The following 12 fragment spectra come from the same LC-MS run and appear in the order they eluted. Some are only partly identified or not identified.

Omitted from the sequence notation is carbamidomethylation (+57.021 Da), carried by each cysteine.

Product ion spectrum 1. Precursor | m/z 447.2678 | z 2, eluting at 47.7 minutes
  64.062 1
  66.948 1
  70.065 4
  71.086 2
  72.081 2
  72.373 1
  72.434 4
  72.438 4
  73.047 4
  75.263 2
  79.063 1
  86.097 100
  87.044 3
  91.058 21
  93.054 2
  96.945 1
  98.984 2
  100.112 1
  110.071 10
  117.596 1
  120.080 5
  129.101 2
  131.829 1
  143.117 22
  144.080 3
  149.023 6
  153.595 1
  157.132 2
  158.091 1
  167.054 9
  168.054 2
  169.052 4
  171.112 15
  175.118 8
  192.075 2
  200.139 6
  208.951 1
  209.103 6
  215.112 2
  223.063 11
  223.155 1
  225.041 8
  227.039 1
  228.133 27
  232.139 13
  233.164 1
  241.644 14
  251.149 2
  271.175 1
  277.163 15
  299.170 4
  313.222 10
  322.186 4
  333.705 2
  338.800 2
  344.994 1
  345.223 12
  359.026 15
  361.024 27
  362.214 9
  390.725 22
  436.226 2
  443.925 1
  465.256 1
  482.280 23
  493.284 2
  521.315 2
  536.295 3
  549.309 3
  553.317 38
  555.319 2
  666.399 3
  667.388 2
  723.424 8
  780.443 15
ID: LGGIAHLGR
ID confidence: secure, 99%
Modified residues: none; Chemical formula: C39H68N14O10; Species: Nitrospira moscoviensis; Observed mass: 892.521 Da; Peptide ends: one end was not made by the enzyme; Order not fixed by the main ion series: none
Peaks accounted for: {"y1": 175.118, "y2": 232.139, "y3": 345.223, "y4": 482.280, "y4 2+": 241.644, "y5": 553.317, "y5 2+": 277.163, "y6": 666.399, "y6 2+": 333.705, "y7": 723.424, "y7 2+": 362.214, "y8": 780.443, "y8 2+": 390.725, "b2": 171.112, "b3": 228.133, "b6": 549.309, "y1-NH3": 158.091, "y2-NH3": 215.112, "y4-NH3": 465.256, "y5-NH3": 536.295, "a2": 143.117, "a3": 200.139, "a6": 521.315, "internal AH": 209.103, "internal HL-CO": 223.155, "internal HL": 251.149, "internal GGIA": 299.170, "internal IAH": 322.186, "Imm-L/I": 86.097, "Imm-H": 110.071}

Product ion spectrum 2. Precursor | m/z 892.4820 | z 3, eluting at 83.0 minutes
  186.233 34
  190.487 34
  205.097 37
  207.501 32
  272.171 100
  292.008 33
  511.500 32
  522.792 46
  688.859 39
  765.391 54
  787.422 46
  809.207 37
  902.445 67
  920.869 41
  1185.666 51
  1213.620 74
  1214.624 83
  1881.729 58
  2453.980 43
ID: FGIDISKDPVLIYPTLHYQNGGVK with an M+1 precursor
ID confidence: probable, 90%
Modified residues: none; Chemical formula: C125H192N30O35; Species: Nitrospira moscoviensis; Observed mass: 2674.424 Da (M+1 peak); Order not fixed by the main ion series: F1-G2, I3-L11, P14-L16, Y18-K24
Peaks accounted for: {"y7": 765.391, "y8": 902.445, "y11": 1213.620, "y12 2+": 688.859, "b2": 205.097, "b11": 1185.666, "y11 isotope": 1214.624}

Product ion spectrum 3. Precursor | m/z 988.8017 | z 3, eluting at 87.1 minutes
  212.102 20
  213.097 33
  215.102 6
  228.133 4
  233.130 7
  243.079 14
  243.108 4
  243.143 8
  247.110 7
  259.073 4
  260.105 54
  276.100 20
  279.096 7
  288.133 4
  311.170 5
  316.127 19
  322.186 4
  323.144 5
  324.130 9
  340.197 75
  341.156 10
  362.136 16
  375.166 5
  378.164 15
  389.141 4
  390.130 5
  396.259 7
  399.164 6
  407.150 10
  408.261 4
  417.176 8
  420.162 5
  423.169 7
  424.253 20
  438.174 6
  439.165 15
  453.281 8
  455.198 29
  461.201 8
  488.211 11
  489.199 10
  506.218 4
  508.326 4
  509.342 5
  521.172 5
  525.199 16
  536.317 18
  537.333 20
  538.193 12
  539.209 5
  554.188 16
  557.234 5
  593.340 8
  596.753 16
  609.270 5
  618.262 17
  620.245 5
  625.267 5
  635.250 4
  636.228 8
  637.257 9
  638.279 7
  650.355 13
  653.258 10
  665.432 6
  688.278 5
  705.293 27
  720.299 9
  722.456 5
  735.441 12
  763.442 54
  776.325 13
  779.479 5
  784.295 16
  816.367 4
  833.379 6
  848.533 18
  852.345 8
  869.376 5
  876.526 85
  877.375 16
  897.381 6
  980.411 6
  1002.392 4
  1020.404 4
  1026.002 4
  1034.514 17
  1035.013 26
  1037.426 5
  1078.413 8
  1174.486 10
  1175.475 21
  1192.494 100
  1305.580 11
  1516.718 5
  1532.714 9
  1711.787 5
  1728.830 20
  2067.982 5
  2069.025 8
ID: M[Oxidation]QYDVMIPGGKPVGGLIPW[Dioxidation]TASYNQGH
ID confidence: favoured, 65%
Also possible: MQYDVM[Oxidation]IPGGKPVGGLIPW[Dioxidation]TASYNQGH (outside chance, 20%)
The fragments leave the site open.
Species: Nitrospira moscoviensis; Observed mass: 2963.383 Da
Peaks accounted for under the best match: {"y2": 213.097, "y3": 341.156, "y4": 455.198, "y5": 618.262, "y6": 705.293, "y7": 776.325, "y8": 877.375, "y10": 1192.494, "y10 2+": 596.753, "y11": 1305.580, "y14": 1532.714, "y16": 1728.830, "y20 2+": 1034.514, "b2": 276.100, "b3": 439.165, "b4": 554.188, "b5": 653.258, "b6": 784.295, "b7": 897.381, "y3-H2O": 323.144, "y3-NH3": 324.130, "y4-NH3": 438.174, "y9-NH3": 1078.413, "y10-H2O": 1174.486, "y10-NH3": 1175.475, "y16-NH3": 1711.787, "y20-NH3 2+": 1026.002, "b2-CH4SO": 212.102, "b2-NH3": 259.073, "b3-CH4SO": 375.166, "b5-H2O": 635.250, "b5-NH3": 636.228, "b6-CH4SO": 720.299, "b7-CH4SO": 833.379, "a5": 625.267, "internal GGL": 228.133, "internal GGK": 243.143, "internal PVGG": 311.170, "internal PGGK": 340.197, "internal YDV": 378.164, "internal PW[Dioxidation]T-H2O": 399.164, "internal PW[Dioxidation]T": 417.176, "internal PVGGL": 424.253, "internal PW[Dioxidation]TA": 488.211, "internal PGGKPV": 536.317, "internal PVGGLI": 537.333, "y20 2+ isotope": 1035.013}

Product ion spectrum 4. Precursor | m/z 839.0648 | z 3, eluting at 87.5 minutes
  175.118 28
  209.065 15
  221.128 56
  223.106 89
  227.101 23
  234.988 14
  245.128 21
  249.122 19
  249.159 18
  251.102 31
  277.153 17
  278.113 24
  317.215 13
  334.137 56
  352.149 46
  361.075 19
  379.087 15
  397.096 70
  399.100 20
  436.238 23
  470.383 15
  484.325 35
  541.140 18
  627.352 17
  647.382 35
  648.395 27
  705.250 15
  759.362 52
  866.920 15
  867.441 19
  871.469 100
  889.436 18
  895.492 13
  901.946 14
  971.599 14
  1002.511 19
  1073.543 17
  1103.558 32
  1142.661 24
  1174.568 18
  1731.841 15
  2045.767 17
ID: TFYNWAPEMSLTWKPTEEQR with an M+1 precursor
ID confidence: probable, 90%
Modified residues: none; Chemical formula: C115H164N28O34S; Species: Nitrospira moscoviensis; Observed mass: 2514.173 Da (M+1 peak); Order not fixed by the main ion series: T1-F2, Y3-W5, P7-L11, W13-K14, P15-Q19
Peaks accounted for: {"y1": 175.118, "y6": 759.362, "y8": 1073.543, "y9": 1174.568, "y14": 1731.841, "y15 2+": 901.946, "b2": 249.122, "a2": 221.128}

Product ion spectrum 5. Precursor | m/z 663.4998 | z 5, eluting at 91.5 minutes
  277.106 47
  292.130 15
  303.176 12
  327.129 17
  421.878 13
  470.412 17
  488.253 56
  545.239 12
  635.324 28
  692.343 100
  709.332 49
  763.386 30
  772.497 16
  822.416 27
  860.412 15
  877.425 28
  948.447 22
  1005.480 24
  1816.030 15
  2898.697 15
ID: KGNFDFINETAYQFGSMGDNAGANAGFGQQR with an M+1 precursor
ID confidence: probable, 85%
Modified residues: none; Chemical formula: C143H206N42O48S; Species: Nitrospira moscoviensis; Observed mass: 3312.463 Da (M+1 peak); Order not fixed by the main ion series: K1-F6, N8-A21, G28-Q29, Q30-R31
Peaks accounted for: {"y2": 303.176, "y4": 488.253, "y5": 635.324, "y6": 692.343, "y7": 763.386, "y8": 877.425, "y9": 948.447, "y10": 1005.480, "b6": 709.332, "b7": 822.416, "y8-NH3": 860.412, "b5-NH3": 545.239, "internal YQ": 292.130}

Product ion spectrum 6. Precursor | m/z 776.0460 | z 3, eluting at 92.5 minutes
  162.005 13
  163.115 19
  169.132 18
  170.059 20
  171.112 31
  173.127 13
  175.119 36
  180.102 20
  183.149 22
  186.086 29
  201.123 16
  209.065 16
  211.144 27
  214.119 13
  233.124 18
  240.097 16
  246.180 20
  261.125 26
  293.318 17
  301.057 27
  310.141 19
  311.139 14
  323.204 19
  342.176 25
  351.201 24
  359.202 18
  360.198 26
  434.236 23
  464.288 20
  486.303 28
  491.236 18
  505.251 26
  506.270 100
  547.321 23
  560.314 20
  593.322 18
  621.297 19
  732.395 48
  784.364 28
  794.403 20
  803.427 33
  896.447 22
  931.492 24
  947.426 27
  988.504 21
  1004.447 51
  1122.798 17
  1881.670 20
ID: AVLDAVQHATMLAGYYDFPSR with an M+1 precursor
ID confidence: probable, 90%
Modified residues: none; Chemical formula: C105H157N27O31S; Species: Nitrospira moscoviensis; Observed mass: 2325.116 Da (M+1 peak); Order not fixed by the main ion series: A1-V2, L3-A13, P19-S20
Peaks accounted for: {"y1": 175.119, "y3": 359.202, "y3 2+": 180.102, "y4": 506.270, "y5": 621.297, "y6": 784.364, "y7": 947.426, "y8": 1004.447, "b2": 171.112, "y3-NH3": 342.176, "b10-H2O": 988.504}

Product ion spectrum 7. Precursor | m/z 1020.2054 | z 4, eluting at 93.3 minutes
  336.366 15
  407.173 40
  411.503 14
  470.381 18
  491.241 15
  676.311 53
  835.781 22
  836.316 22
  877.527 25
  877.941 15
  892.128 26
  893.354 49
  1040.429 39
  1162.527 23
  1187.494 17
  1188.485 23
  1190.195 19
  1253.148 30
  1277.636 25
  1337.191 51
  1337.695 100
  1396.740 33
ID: FVCLNCETYMNFEKVEKPGEGSLGVFFGCPSCNAK with an M+2 precursor
ID confidence: uncertain, 40%
Also possible: FVCLN[Deamidated]CETYMNFEKVEKPGEGSLGVFFGCPSCNAK with an M+1 precursor (outside chance, 10%); FVCLNCETYMN[Deamidated]FEKVEKPGEGSLGVFFGCPSCNAK with an M+1 precursor (outside chance, 5%)
Deamidation and a 13C precursor both add about 1 Da.
Observed mass: 4076.792 Da (M+2 peak)
Peaks accounted for under the best match: {"y6": 676.311, "y8": 893.354, "y9": 1040.429, "b3": 407.173, "b9": 1187.494}

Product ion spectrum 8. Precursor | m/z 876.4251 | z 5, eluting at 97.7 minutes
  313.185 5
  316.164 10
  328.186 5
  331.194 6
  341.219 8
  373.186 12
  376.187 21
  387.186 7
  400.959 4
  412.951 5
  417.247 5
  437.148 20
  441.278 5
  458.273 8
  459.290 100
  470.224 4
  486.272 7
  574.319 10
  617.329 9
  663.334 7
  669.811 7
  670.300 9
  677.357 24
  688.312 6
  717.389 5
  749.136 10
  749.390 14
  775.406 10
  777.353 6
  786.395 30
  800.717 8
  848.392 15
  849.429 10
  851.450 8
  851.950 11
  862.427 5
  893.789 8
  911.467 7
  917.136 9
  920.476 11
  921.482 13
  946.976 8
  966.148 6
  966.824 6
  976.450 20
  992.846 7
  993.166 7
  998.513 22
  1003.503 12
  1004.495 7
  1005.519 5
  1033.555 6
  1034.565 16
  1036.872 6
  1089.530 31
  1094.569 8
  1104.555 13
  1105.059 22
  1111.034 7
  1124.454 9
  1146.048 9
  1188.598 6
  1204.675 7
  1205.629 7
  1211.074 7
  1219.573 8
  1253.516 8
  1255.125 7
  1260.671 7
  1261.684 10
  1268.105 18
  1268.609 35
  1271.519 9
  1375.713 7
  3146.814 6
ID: GTEVTAEFCEFLPFAGIVVNTRPFKVENHDADPDDPKSK with an M+1 precursor
ID confidence: outside chance, 30%
Also possible: GTEVTAEFCEFLPFAGIVVNTRPFKVEN[Deamidated]HDADPDDPKSK (outside chance, 30%); GTEVTAEFCEFLPFAGIVVN[Deamidated]TRPFKVENHDADPDDPKSK (outside chance, 10%)
Observed mass: 4377.089 Da (M+1 peak)
Peaks accounted for under the best match: {"y4": 459.290, "y5": 574.319, "y7": 786.395, "y25 3+": 917.136, "y26 3+": 966.148, "y27 3+": 998.513, "b4": 387.186, "b7": 688.312, "b10": 1124.454, "b11": 1271.519, "b23 2+": 1268.609, "y4-H2O": 441.278, "y19-H2O 2+": 1089.530, "b5-H2O": 470.224, "b7-H2O": 670.300, "b11-H2O": 1253.516, "internal VVN": 313.185, "internal PFA": 316.164, "internal AGIV": 341.219, "internal PFAG": 373.186, "internal EFC": 437.148, "internal PFAGI": 486.272}

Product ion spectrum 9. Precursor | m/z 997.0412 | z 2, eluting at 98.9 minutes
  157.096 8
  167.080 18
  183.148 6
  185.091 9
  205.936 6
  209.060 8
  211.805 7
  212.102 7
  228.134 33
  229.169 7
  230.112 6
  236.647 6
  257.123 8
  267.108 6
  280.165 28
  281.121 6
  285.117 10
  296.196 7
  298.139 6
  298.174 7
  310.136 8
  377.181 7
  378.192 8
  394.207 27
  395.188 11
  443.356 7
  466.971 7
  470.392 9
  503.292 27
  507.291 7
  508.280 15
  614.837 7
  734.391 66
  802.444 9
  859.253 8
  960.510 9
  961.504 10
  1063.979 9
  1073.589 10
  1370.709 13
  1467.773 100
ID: LNPSLPPEAISAAIDQLSR with an M+1 precursor
ID confidence: probable, 90%
Modified residues: none; Chemical formula: C87H146N24O29; Species: Nitrospira moscoviensis; Observed mass: 1992.068 Da (M+1 peak); Order not fixed by the main ion series: L1-N2, P3-L5, P6-A9, S11-A12, A13-D15, Q16-R19
Peaks accounted for: {"y4": 503.292, "y7": 802.444, "y9": 960.510, "y10": 1073.589, "y14": 1467.773, "y14 2+": 734.391, "b2": 228.134, "b4-H2O": 394.207, "b4-NH3": 395.188, "b5-H2O": 507.291, "b5-NH3": 508.280, "internal PS-CO": 157.096, "internal PS-H2O": 167.080, "internal PS": 185.091, "internal NP": 212.102, "internal SAA": 230.112, "internal PSL-H2O": 280.165, "internal PEA": 298.139, "internal PSL": 298.174}

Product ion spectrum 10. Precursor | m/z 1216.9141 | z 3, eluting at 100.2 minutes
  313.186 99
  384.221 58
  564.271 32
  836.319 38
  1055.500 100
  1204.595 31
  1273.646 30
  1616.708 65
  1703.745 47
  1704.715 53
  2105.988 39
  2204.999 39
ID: ALQAAECGASAIDAIVLSTTSPDMAFPSTACHVQR with an M+2 precursor
ID confidence: uncertain, 60%
Observed mass: 3647.720 Da (M+2 peak)
Peaks accounted for: {"y9": 1055.500, "y14": 1616.708, "y15": 1703.745, "y19": 2105.988, "y20": 2204.999, "b3": 313.186, "b4": 384.221}

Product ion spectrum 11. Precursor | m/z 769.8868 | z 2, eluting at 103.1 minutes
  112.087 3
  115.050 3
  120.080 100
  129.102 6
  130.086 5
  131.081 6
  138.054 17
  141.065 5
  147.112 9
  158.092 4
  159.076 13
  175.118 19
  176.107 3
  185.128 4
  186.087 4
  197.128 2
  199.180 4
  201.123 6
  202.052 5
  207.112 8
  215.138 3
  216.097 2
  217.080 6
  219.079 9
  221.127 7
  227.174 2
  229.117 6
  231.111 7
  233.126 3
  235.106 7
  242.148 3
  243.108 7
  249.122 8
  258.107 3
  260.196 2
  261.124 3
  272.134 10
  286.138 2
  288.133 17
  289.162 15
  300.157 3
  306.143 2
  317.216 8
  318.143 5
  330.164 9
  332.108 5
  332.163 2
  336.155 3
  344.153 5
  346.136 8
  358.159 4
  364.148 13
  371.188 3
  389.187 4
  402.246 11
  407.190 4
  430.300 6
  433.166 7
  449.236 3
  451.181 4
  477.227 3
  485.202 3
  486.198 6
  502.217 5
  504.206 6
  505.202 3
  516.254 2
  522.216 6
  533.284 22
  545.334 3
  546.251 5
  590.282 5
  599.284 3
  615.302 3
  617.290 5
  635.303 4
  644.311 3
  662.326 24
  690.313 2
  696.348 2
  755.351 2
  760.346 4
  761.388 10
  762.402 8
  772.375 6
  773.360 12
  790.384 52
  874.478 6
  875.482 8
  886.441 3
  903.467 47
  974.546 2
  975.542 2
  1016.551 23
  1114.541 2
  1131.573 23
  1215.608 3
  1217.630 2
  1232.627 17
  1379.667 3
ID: ASFTDLIQEMINR with an M+1 precursor
ID confidence: secure, 99%
Modified residues: none; Chemical formula: C66H108N18O22S; Species: Nitrospira moscoviensis; Observed mass: 1537.759 Da (M+1 peak); Order not fixed by the main ion series: A1-S2
Peaks accounted for: {"y1": 175.118, "y2": 289.162, "y3": 402.246, "y4": 533.284, "y5": 662.326, "y6": 790.384, "y7": 903.467, "y8": 1016.551, "y9": 1131.573, "y10": 1232.627, "b2": 159.076, "b3": 306.143, "b4": 407.190, "b5": 522.216, "b6": 635.303, "y1-NH3": 158.092, "y2-NH3": 272.134, "y4-NH3": 516.254, "y5-H2O": 644.311, "y6-H2O": 772.375, "y6-NH3": 773.360, "y7-NH3": 886.441, "y9-NH3": 1114.541, "y10-NH3": 1215.608, "b2-H2O": 141.065, "b3-H2O": 288.133, "b5-H2O": 504.206, "b6-H2O": 617.290, "a2": 131.081, "internal LI-CO": 199.180, "internal DL-CO": 201.123, "internal SF-CO": 207.112, "internal TD": 217.080, "internal FT-CO": 221.127, "internal LI": 227.174, "internal DL": 229.117, "internal FT-H2O": 231.111, "internal SF": 235.106, "internal IQ": 242.148, "internal FT": 249.122, "internal QE": 258.107, "internal SFT-H2O": 318.143, "internal TDL": 330.164, "internal SFT": 336.155, "internal FTD-H2O": 346.136, "internal FTD": 364.148, "internal IQE": 371.188, "internal SFTD": 451.181, "Imm-R-NH3": 112.087, "Imm-F": 120.080}

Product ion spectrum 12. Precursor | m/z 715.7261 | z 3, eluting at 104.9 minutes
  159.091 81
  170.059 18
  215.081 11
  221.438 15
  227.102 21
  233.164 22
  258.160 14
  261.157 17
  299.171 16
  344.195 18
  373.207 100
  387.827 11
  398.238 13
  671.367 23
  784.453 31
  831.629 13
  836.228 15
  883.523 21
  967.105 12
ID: LFTVADLSEVWVIANIPEK with an M+1 precursor
ID confidence: probable, 90%
Modified residues: none; Chemical formula: C101H158N22O29; Species: Nitrospira moscoviensis; Observed mass: 2144.156 Da (M+1 peak); Order not fixed by the main ion series: L1-F2, T3-W11, A14-I16, P17-K19
Peaks accounted for: {"y3": 373.207, "y6": 671.367, "y7": 784.453, "y8": 883.523, "b2": 261.157, "b3-H2O": 344.195, "a2": 233.164, "internal PE": 227.102, "internal IAN": 299.171, "internal VIAN": 398.238, "Imm-W": 159.091}

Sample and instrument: Material from Nitrospira moscoviensis was analysed. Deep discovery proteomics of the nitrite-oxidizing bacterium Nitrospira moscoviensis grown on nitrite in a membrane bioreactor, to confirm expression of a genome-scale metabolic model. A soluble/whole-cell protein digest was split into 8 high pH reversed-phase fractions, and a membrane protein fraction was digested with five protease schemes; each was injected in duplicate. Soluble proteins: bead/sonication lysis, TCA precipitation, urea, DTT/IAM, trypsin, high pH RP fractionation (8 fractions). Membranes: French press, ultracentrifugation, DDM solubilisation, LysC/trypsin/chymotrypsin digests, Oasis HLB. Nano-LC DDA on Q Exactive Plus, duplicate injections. The sample: run type: fraction series; strain: M-1; genome: NZ_CP011801.1; material: cells; medium: NOB mineral salts medium with nitrite; setting: membrane bioreactor, steady state; extract: soluble protein fraction, high pH reversed-phase fractionated; fraction: high pH fraction 7. Proteolysis was carried out with trypsin.